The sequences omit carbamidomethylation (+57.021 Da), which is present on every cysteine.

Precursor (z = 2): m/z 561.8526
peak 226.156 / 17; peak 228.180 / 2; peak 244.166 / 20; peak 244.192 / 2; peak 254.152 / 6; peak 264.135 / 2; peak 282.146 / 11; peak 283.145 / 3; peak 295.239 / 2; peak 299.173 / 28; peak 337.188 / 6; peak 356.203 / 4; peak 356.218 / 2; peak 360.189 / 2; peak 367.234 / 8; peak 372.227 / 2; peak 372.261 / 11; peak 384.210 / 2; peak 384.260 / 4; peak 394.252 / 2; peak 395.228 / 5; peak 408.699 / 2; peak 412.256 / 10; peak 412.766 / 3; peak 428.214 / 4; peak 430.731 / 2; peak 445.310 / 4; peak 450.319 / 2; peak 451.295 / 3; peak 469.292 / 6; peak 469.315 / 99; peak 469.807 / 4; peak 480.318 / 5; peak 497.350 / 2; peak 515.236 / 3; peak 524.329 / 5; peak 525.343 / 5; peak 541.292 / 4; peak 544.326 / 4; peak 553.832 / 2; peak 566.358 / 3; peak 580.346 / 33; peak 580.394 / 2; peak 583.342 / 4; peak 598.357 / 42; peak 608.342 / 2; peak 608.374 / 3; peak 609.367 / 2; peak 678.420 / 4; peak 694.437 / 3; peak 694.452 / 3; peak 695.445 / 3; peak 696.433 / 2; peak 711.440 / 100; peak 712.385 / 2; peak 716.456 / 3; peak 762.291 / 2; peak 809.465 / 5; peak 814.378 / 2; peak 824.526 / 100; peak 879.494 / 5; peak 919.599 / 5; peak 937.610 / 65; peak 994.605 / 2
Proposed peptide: GQLLIEPKPK
Conf.: very strong, 99%
Molecular formula: C52H91N13O14; Precursor mass error: +8.7 ppm; Observed mass: 1121.691 Da; Residues whose order the peaks leave open: G1-Q2, P9-K10
Peak labels: 226.156 [y2-H2O]; 244.166 [y2]; 282.146 [b3-NH3]; 299.173 [b3]; 356.218 [internal-LIE]; 372.261 [y3]; 384.260 [a4]; 395.228 [b4-NH3]; 412.256 [b4]; 412.766 [y7(2+)]; 469.315 [y4]; 524.329 [y9-H2O(2+)]; 525.343 [b5]; 580.346 [y5-H2O]; 598.357 [y5]; 711.440 [y6]; 824.526 [y7]; 919.599 [y8-H2O]; 937.610 [y8]

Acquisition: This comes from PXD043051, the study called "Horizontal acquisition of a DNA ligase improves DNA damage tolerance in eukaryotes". Biological source: Adineta vaga. Recorded for this sample: material: whole animal soluble protein extract. The peptides result from digestion with trypsin. Mass spectrometer: timsTOF Pro.